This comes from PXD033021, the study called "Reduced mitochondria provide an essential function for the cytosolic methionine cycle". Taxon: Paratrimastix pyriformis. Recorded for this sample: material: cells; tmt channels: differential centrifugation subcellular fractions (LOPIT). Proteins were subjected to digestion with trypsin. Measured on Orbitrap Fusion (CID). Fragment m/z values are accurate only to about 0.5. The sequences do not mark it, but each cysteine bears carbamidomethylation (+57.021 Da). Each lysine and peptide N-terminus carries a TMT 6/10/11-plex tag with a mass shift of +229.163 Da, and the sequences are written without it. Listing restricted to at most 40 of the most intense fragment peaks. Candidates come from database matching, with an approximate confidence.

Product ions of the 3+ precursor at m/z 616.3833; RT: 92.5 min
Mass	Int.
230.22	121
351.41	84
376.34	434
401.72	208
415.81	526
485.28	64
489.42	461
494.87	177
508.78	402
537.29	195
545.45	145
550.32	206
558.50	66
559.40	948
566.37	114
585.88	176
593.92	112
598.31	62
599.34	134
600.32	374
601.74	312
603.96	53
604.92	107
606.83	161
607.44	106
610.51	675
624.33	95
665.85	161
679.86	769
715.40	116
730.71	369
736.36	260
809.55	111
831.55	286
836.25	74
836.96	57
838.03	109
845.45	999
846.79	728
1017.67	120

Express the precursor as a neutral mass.
M = (m/z − 1.00728) × 3 = 1846.128 Da.

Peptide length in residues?
9 residues long.

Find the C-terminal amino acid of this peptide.
Lysine, written K.

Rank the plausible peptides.
KNEWTLQLK
Confidence: 99%

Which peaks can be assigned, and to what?
376.34 y1 | 489.42 y2 | 730.71 y4 | 831.55 y5 | 1017.67 y6 | 351.41 b2^2 | 415.81 b3^2 | 508.78 b4^2 | 679.86 b7^2 | 736.36 b8^2 | 550.32 b5-H2O^2 | 606.83 b6-H2O^2 | 559.40 b5^2 or a1 | 610.51 prec-H2O^3

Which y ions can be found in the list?
y1, y2, y4, y5 and y6.

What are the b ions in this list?
b2, b3, b4, b7 and b8.